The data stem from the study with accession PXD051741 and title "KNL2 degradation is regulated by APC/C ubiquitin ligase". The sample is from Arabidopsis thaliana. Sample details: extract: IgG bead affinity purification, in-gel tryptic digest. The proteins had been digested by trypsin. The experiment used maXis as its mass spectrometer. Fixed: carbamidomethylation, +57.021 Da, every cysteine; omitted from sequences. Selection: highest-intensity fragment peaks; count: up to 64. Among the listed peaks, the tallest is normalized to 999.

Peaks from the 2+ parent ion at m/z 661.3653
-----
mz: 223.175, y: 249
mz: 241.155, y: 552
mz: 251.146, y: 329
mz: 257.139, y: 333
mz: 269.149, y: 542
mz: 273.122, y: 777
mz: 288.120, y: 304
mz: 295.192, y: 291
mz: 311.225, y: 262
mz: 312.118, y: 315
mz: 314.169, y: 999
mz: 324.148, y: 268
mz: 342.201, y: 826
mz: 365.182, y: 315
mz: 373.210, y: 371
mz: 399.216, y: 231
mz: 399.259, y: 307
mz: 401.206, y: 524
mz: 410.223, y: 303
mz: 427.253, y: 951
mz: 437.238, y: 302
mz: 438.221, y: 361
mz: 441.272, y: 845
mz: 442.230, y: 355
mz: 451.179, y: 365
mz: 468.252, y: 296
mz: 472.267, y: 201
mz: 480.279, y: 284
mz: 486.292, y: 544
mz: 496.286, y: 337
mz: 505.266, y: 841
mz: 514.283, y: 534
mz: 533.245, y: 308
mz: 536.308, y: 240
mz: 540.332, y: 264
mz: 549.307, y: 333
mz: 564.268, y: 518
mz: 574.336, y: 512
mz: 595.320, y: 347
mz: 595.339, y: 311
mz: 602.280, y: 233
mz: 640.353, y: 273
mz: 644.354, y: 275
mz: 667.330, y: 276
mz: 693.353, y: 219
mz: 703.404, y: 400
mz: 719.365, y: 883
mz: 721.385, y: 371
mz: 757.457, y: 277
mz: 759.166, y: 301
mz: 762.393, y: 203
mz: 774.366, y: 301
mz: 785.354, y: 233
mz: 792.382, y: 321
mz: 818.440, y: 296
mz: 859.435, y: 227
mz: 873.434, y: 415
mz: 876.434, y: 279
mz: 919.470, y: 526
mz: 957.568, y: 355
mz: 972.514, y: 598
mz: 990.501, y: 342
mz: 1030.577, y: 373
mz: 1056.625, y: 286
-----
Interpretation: VVDLLYDTAIIS (confidence 99%)
Modified residues: none; Elemental formula: C61H100N12O20; Calculated monoisotopic mass: 1320.7177 Da; Precursor error: -1.2 ppm; Explained intensity: 21%; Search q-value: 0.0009; Measured neutral mass: 1320.716 Da; Order taken from the database: V1-D3, I10-S12
Matched peaks: b3 at 314.169, b4 at 427.253, b5 at 540.332, b6 at 703.404, b7 at 818.440, b8 at 919.470, b9 at 990.501, y5-18 at 486.292, b9-18 at 972.514, a4 at 399.259